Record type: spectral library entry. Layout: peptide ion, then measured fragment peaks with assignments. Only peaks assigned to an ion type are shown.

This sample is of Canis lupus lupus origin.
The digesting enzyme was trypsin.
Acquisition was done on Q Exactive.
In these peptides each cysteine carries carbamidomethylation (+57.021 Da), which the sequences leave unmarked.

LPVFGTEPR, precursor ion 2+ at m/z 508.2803
72.08=47 [V immonium]; 86.10=100 [L/I immonium]; 102.05=12 [E immonium]; 120.08=6 [F immonium]; 169.13=35 [PV-CO internal]; 175.12=18 [y1];
183.15=15 [a2]; 197.13=23 [PV internal]; 211.14=23 [b2]; 272.17=27 [y2]; 451.74=20 [y8++]; 559.28=21 [y5];
706.35=73 [y6]; 787.41=48 [y7-H2O]; 805.42=32 [y7]; 902.47=13 [y8]
Match confidence: 99%

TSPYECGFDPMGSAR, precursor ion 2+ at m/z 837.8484
120.08=5 [F immonium]; 136.08=9 [Y immonium]; 161.09=6 [a2]; 175.12=8 [y1]; 189.09=4 [b2]; 233.13=35 [PY-CO internal];
261.12=24 [PY internal]; 268.13=5 [b3-H2O]; 293.11=4 [YE internal]; 390.16=25 [PYE internal]; 390.21=6 [y4]; 480.15=3 [CGFD internal];
550.20=5 [PYEC internal]; 560.24=4 [b5-H2O]; 618.30=100 [y6]; 733.33=18 [y7]; 743.81=48 [y13++]; 754.28=3 [PYECGF internal];
880.40=11 [y8]; 937.42=32 [y9]; 1097.45=46 [y10]; 1208.48=5 [y11-H2O]; 1226.49=42 [y11]; 1389.55=18 [y12];
1486.61=9 [y13]
Match confidence: 99%

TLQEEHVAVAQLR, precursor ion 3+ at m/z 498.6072
110.07=14 [H immonium]; 175.12=8 [y1]; 187.14=100 [a2]; 215.14=12 [b2]; 242.15=7 [LQ internal]; 447.27=11 [y8++];
487.30=19 [y4]; 586.37=16 [y5]; 631.33=34 [y11-H2O++]; 631.83=44 [y11-NH3++]; 640.34=9 [y11++]; 657.40=61 [y6];
696.88=6 [y12++]; 756.47=28 [y7]; 893.53=11 [y8]; 1022.57=8 [y9]
Match confidence: 99%

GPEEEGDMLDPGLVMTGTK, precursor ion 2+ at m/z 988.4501
147.11=4 [y1]; 155.08=13 [b2]; 227.10=8 [PE internal]; 256.13=5 [a3]; 259.09=7 [EE internal]; 266.11=4 [b3-H2O];
284.12=16 [b3]; 305.18=5 [y3]; 356.14=10 [PEE internal]; 385.17=5 [a4]; 395.15=8 [b4-H2O]; 406.23=11 [y4];
413.16=11 [b4]; 537.27=16 [y5]; 542.21=8 [b5]; 636.34=13 [y6]; 845.30=4 [b8]; 885.49=7 [y9-H2O];
903.49=100 [y9]; 979.45=4 [parent-H2O++]; 1018.52=24 [y10]; 1055.40=4 [b10-H2O]; 1073.40=10 [b10]; 1131.60=17 [y11];
1262.64=9 [y12]; 1434.69=22 [y14]; 1563.74=10 [y15]; 1821.83=5 [y17]
Match confidence: 99%

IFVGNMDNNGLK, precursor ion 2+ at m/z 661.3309
120.08=65 [F immonium]; 129.10=7 [y1-H2O]; 130.09=8 [y1-NH3]; 147.11=13 [y1]; 219.15=20 [FV-CO internal]; 233.16=100 [a2];
247.14=7 [FV internal]; 260.19=3 [y2]; 261.16=80 [b2]; 271.14=5 [VGN internal]; 317.22=6 [y3]; 431.26=7 [y4];
528.27=3 [y5-NH3]; 531.25=3 [y10++]; 545.30=19 [y5]; 791.37=17 [y7]; 905.41=18 [y8]; 945.41=15 [y9-NH3];
962.43=94 [y9]; 1061.50=69 [y10]; 1208.57=11 [y11]
Match confidence: 99%